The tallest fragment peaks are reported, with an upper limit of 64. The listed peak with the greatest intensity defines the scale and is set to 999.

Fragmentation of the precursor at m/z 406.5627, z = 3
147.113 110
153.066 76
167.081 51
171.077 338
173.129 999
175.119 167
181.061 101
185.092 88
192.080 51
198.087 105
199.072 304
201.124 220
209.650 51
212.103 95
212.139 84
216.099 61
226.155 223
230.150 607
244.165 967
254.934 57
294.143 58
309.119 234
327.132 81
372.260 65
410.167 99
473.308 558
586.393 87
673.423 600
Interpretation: ESQTVSITKPK
Confidence: secure
Modified residues: none; Molecular formula: C52H92N14O19; Share of listed intensity explained: 78%; Backbone bonds with an ion: 6 of 10; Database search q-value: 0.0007; Precursor neutral mass: 1216.666 Da
Peak assignments:
| m/z | ion |
|---|---|
| 147.113 | y_1 |
| 244.165 | y_2 |
| 372.260 | y_3 |
| 473.308 | y_4 |
| 586.393 | y_5 |
| 673.423 | y_6 |
| 226.155 | y_2-H2O |
| 199.072 | b_2-H2O |
| 327.132 | b_3-H2O |
| 173.129 | int TV-CO |
| 198.087 | int SQ-H2O |
| 201.124 | int TV |
| 212.139 | int TK-H2O |
| 216.099 | int SQ |
| 230.150 | int TK |

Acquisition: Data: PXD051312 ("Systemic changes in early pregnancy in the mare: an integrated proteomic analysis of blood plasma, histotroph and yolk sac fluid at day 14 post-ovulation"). Organism: Equus caballus. The peptides come from proteins digested with trypsin. MS/MS fragmentation: HCD.